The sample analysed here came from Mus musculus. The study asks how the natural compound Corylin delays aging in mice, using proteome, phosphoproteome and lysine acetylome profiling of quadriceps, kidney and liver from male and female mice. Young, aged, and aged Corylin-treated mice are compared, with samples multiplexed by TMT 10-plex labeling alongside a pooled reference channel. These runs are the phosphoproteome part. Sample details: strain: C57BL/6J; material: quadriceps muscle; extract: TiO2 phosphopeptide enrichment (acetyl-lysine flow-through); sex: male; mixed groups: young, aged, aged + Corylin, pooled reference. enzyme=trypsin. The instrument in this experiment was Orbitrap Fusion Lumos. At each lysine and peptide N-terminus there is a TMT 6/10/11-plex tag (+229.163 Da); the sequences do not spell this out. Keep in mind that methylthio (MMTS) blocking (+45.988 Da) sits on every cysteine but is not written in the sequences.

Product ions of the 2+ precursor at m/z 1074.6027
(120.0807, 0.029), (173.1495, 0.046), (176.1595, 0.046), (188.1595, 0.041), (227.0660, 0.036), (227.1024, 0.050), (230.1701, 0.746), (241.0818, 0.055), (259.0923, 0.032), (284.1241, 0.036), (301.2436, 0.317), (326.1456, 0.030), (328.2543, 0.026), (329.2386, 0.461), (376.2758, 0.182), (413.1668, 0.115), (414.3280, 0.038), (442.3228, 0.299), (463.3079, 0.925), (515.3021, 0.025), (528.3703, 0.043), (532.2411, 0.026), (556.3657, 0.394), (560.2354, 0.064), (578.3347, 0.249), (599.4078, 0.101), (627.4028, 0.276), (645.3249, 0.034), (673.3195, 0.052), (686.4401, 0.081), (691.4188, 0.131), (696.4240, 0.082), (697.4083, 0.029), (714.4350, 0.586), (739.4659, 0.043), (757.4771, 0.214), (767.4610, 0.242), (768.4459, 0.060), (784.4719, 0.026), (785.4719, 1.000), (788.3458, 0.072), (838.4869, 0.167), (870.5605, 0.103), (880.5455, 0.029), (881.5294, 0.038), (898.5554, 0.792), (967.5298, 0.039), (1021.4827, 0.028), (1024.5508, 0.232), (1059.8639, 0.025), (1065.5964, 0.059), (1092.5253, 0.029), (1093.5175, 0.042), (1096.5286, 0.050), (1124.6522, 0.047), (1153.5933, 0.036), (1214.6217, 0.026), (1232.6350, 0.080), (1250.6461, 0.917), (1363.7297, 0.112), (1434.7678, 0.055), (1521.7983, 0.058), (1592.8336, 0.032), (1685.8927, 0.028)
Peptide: VLNASAIPEGQ[+0.9840]FIDSK
Estimated confidence: firm
Also possible: none
Chemical formula: C91[13C]8H160N20[15N]2O30 | Calculated mass: 2147.1880 Da | Precursor mass error: +1.3 ppm | Explained intensity: 93% | Bonds covered: 15 of 15 | Measured neutral mass: 2147.191 Da | Residues the ladder does not order: none
Assigned peaks:
y1 376.2758
y2 463.3079
y3 578.3347
y4 691.4188
y5 838.4869
y6 967.5298
y7 1024.5508
y8 1153.5933
y9 1250.6461
y10 1363.7297
y11 1434.7678
y12 1521.7983
y13 1592.8336
b1 329.2386
b2 442.3228
b3 556.3657
b4 627.4028
b5 714.4350
b6 785.4719
b7 898.5554
b9 1124.6522
b14 1685.8927
y9-H2O 1232.6350
b5-H2O 696.4240
b5-NH3 697.4083
b6-H2O 767.4610
b6-NH3 768.4459
b7-H2O 880.5455
b7-NH3 881.5294
a1 301.2436
a2 414.3280
a3 528.3703
a4 599.4078
a5 686.4401
a6 757.4771
a7 870.5605
precursor-H2O 2+ 1065.5964
internal PE 227.1024
internal PEG 284.1241
internal PEGQ[+0.9840] 413.1668
internal PEGQ[+0.9840]F 560.2354
internal PEGQ[+0.9840]FI 673.3195
immonium F 120.0807
tag ion 230.1701